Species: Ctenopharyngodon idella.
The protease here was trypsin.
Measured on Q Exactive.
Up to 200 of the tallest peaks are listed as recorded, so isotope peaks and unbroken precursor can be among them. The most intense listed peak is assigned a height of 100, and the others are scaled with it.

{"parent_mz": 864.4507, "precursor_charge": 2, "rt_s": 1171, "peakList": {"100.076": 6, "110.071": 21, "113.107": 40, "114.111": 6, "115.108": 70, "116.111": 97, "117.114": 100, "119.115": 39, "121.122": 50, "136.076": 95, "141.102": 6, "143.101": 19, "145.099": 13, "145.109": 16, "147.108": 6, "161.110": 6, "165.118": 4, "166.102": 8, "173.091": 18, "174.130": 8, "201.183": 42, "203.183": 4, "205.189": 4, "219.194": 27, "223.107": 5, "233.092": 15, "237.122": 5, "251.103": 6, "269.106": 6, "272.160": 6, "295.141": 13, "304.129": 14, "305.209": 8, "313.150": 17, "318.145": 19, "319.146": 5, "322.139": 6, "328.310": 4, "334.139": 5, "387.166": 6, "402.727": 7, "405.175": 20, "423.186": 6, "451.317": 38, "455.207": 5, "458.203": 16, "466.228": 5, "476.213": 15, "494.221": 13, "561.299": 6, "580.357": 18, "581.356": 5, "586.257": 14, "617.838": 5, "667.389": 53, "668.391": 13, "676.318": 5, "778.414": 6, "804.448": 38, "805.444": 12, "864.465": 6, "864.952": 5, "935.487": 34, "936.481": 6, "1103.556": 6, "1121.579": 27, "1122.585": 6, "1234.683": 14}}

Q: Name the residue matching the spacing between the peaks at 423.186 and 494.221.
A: Peak-to-peak difference 71.035; matches alanine (A), residue mass 71.037.

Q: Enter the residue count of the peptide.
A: 13 residues.

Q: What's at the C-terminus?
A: That is lysine (K).

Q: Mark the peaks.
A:
Imm-H	110.07
reporter	113.11
reporter	114.11
reporter	115.11
reporter	116.11
reporter	117.11
reporter	119.12
reporter	121.12
Imm-Y	136.08
a2	145.10
b2	173.09
internal-YS-CO	223.11
internal-YS-H2O	233.09
internal-YS	251.10
internal-MH	269.11
internal-SAL	272.16
internal-YSA-H2O	304.13
tag ion	305.21
b3-H2O	318.15
b3-H2O M+1	319.15
internal-YSA	322.14
b4-H2O	405.18
b4	423.19
y1	451.32
internal-SVMH	455.21
a5	466.23
b5-H2O	476.21
b5	494.22
y7^2	561.30
y2	580.36
y2 M+1	581.36
y8^2	617.84
y3	667.39
y3 M+1	668.39
b7-H2O	676.32
y11^2	778.41
y4	804.45
y5	935.49
y7	1121.58
y7 M+1	1122.59
y8	1234.68

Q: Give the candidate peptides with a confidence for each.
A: ATYSALSVMHSEK[iTRAQ8plex] 0.99

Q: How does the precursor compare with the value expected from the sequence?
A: The expected m/z is 864.4506, making the error +0.1 ppm.

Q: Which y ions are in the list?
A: y1, y2, y3, y4, y5, y7, y8 and y11.

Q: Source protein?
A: Beta globin (Q8JH87), residues 83 to 95.

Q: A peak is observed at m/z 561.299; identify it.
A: m/z 561.299 = y7^2; the last 7 residues (SVMHSEK), charge 2+.